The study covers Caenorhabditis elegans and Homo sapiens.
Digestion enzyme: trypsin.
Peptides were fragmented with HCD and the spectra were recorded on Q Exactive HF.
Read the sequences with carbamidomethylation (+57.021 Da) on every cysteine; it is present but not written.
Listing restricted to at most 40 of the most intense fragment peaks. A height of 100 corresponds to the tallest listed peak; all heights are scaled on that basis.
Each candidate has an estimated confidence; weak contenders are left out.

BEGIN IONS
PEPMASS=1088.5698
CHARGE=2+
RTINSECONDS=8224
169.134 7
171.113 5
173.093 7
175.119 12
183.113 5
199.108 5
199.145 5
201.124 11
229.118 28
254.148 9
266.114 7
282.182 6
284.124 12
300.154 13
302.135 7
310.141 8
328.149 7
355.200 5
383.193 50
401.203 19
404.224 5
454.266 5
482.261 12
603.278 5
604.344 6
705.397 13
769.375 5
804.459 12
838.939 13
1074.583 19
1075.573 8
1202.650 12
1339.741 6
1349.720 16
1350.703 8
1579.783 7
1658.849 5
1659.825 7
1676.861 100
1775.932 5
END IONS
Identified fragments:
* 171.11 = PT-CO internal
* 173.09 = AT internal
* 175.12 = y(1)
* 199.11 = PT internal
* 199.15 = VV internal
* 201.12 = a(2)
* 229.12 = b(2)
* 284.12 = EAT-H2O internal
* 300.15 = b(3)
* 302.14 = EAT internal
* 310.14 = PTE-H2O internal
* 328.15 = PTE internal
* 383.19 = b(4)-H2O
* 401.20 = b(4)
* 404.22 = y(3)
* 482.26 = b(5)-H2O
* 603.28 = PTEFQ internal
* 604.34 = y(5)
* 705.40 = y(6)
* 804.46 = y(7)
* 838.94 = y(15) 2+
* 1074.58 = y(10)
* 1202.65 = y(11)
* 1349.72 = y(12)
* 1658.85 = y(15)-H2O
* 1659.83 = b(16)
* 1676.86 = y(15)
* 1775.93 = y(16)
Hits:
- VEATVPTEFQGNVVTSLTQR, 99%
Matched intensity: 84% | Bonds covered: 13 of 19 | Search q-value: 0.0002 | Protein match: Elongation factor G, mitochondrial (gfm-1, Q9XV52) | Residues: 649-668 | Observed mass: 2175.125 Da